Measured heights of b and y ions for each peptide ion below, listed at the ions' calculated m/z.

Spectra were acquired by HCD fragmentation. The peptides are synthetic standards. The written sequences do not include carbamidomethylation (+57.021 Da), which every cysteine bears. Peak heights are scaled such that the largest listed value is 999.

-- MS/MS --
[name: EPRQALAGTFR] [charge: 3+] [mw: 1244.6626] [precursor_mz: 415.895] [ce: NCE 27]
Mass | height | Ion
--- | --- | ---
175.119 | 60 | y1
212.121 | 10 | y3²⁺
291.653 | 30 | b5²⁺
322.187 | 70 | y2
348.195 | 10 | b6²⁺
423.235 | 90 | y3
480.257 | 609 | y4
510.291 | 10 | y9²⁺
511.262 | 20 | b4
551.294 | 999 | y5
558.817 | 40 | y10²⁺
582.299 | 180 | b5
664.378 | 80 | y6
695.383 | 60 | b6

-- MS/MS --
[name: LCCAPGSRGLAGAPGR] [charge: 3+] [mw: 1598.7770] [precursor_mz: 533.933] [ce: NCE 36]
Mass | height | Ion
--- | --- | ---
175.119 | 80 | y1
274.122 | 120 | b2
329.193 | 40 | y3
434.153 | 20 | b3
457.252 | 50 | y5
471.267 | 20 | y10²⁺
499.778 | 50 | y11²⁺
528.289 | 50 | y6
548.305 | 789 | y12²⁺
583.823 | 420 | y13²⁺
641.373 | 10 | y7
663.838 | 999 | y14²⁺
698.394 | 60 | y8
743.854 | 340 | y15²⁺

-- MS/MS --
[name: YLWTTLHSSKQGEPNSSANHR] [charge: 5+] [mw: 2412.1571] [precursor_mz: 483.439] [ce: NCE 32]
Mass | height | Ion
--- | --- | ---
156.593 | 50 | y2²⁺
175.119 | 390 | y1
213.614 | 70 | y3²⁺
277.155 | 290 | b2
292.649 | 130 | y5²⁺
312.178 | 230 | y2
336.165 | 200 | y6²⁺
426.221 | 460 | y3
441.712 | 999 | y8²⁺
442.217 | 380 | y12³⁺
497.258 | 649 | y4
500.238 | 70 | y14³⁺
534.745 | 80 | y10²⁺
545.272 | 60 | b9²⁺
545.924 | 310 | y15³⁺
583.619 | 100 | y16³⁺
584.290 | 669 | y5
617.302 | 190 | y17³⁺
639.643 | 60 | b17³⁺
650.984 | 519 | y18³⁺
671.322 | 749 | y6
706.337 | 160 | y13²⁺
713.010 | 110 | y19³⁺
749.853 | 280 | y14²⁺
785.365 | 290 | y7
818.383 | 160 | y15²⁺
882.418 | 589 | y8
1068.482 | 80 | y10

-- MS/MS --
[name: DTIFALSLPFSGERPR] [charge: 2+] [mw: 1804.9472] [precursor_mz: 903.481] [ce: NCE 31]
Mass | height | Ion
--- | --- | ---
272.172 | 182 | y2
330.166 | 182 | b3
428.273 | 91 | y3
473.249 | 91 | y8²⁺
477.234 | 182 | b4
548.271 | 182 | b5
738.902 | 182 | y13²⁺
795.444 | 91 | y14²⁺
845.967 | 999 | y15²⁺
945.490 | 545 | y8
1058.574 | 91 | y9
1145.606 | 272 | y10
1258.690 | 91 | y11
1329.727 | 91 | y12

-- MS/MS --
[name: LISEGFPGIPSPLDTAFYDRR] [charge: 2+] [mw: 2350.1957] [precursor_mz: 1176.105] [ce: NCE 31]
Mass | height | Ion
--- | --- | ---
175.119 | 320 | y1
227.175 | 50 | b2
331.220 | 939 | y2
446.247 | 20 | y3
500.271 | 70 | b5
609.310 | 20 | y4
627.317 | 40 | y10²⁺
647.340 | 160 | b6
719.360 | 320 | y12²⁺
775.902 | 80 | y13²⁺
801.414 | 160 | b8
827.416 | 20 | y6
852.939 | 889 | y15²⁺
914.498 | 320 | b9
926.473 | 130 | y16²⁺
928.464 | 979 | y7
954.984 | 999 | y17²⁺
1019.505 | 110 | y18²⁺
1043.490 | 50 | y8
1063.021 | 250 | y19²⁺
1098.583 | 30 | b11
1119.563 | 40 | y20²⁺
1253.627 | 50 | y10
1423.747 | 110 | b14
1437.712 | 230 | y12
1704.870 | 100 | y15
1742.900 | 20 | b17

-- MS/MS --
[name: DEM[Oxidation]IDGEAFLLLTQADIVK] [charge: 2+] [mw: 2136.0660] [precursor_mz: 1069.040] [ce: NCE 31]
Mass | height | Ion
--- | --- | ---
147.113 | 140 | y1
245.077 | 160 | b2
246.181 | 120 | y2
359.265 | 90 | y3
392.112 | 999 | b3
474.292 | 160 | y4
505.196 | 100 | b4
545.329 | 150 | y5
620.223 | 90 | b5
673.388 | 130 | y6
774.436 | 390 | y7
877.324 | 90 | b8
887.520 | 400 | y8
1000.604 | 300 | y9
1024.393 | 80 | b9
1113.688 | 250 | y10
1260.756 | 250 | y11
1331.793 | 210 | y12
1517.857 | 80 | y14
1632.884 | 80 | y15

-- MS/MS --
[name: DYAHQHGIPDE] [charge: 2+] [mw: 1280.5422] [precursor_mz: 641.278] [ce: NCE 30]
Mass | height | Ion
--- | --- | ---
148.060 | 10 | y1
263.087 | 110 | y2
279.098 | 40 | b2
360.140 | 999 | y3
405.170 | 110 | b7²⁺
461.712 | 80 | b8²⁺
487.194 | 40 | b4
502.233 | 20 | y9²⁺
510.238 | 20 | b9²⁺
567.752 | 50 | b10²⁺
615.252 | 100 | b5
667.305 | 10 | y6
752.311 | 70 | b6
795.363 | 10 | y7
809.333 | 260 | b7
922.417 | 579 | b8
932.422 | 30 | y8
1003.459 | 20 | y9

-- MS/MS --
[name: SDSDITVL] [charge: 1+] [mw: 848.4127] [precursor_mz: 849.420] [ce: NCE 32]
Mass | height | Ion
--- | --- | ---
203.066 | 360 | b2
231.170 | 50 | y2
290.098 | 120 | b3
405.125 | 999 | b4
518.209 | 180 | b5
619.257 | 180 | b6
718.325 | 60 | b7

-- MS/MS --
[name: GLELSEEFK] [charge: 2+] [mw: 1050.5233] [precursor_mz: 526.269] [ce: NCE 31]
Mass | height | Ion
--- | --- | ---
147.113 | 100 | y1
171.113 | 719 | b2
294.181 | 370 | y2
300.155 | 290 | b3
320.153 | 70 | y5²⁺
413.239 | 20 | b4
423.224 | 170 | y3
552.266 | 150 | y4
639.298 | 929 | y5
752.383 | 849 | y6
881.425 | 999 | y7